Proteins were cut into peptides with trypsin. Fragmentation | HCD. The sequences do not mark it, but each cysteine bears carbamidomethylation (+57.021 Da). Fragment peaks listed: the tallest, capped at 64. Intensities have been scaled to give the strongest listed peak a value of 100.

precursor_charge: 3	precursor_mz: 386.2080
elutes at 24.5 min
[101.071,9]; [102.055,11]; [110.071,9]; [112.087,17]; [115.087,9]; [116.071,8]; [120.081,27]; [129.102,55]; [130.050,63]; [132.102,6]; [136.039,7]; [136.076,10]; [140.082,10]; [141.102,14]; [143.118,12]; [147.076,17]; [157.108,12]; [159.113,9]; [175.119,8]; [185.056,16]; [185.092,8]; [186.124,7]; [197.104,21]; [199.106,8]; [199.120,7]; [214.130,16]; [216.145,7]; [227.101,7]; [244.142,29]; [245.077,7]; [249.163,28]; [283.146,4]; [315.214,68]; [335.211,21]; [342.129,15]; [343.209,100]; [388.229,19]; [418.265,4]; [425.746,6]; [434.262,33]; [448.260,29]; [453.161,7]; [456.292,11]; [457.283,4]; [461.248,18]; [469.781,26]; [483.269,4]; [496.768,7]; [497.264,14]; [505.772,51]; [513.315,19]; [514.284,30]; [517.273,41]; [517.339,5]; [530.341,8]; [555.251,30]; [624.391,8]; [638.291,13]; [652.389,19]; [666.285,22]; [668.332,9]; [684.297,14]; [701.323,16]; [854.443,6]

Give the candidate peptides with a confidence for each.
RSVIGRPEDQ, high, 99%

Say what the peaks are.
147.076: y1
701.323: y6
244.142: b2
343.209: b3
456.292: b4
513.315: b5
335.211: b6 2+
448.260: b8 2+
505.772: b9 2+
130.050: y1-NH3
245.077: y2-NH3
684.297: y6-NH3
652.389: b6-NH3
496.768: b9-H2O 2+
497.264: b9-NH3 2+
216.145: a2
315.214: a3
199.106: int PE-CO
214.130: int GR
227.101: int PE
342.129: int PED
101.071: imm. Q
102.055: imm. E
112.087: imm. R-NH3

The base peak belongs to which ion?
That peak, m/z 343.209, is b3: the first 3 residues (RSV), charge 1+.

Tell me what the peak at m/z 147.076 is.
Peak m/z 147.076 -> y1: the last residue (Q), charge 1+.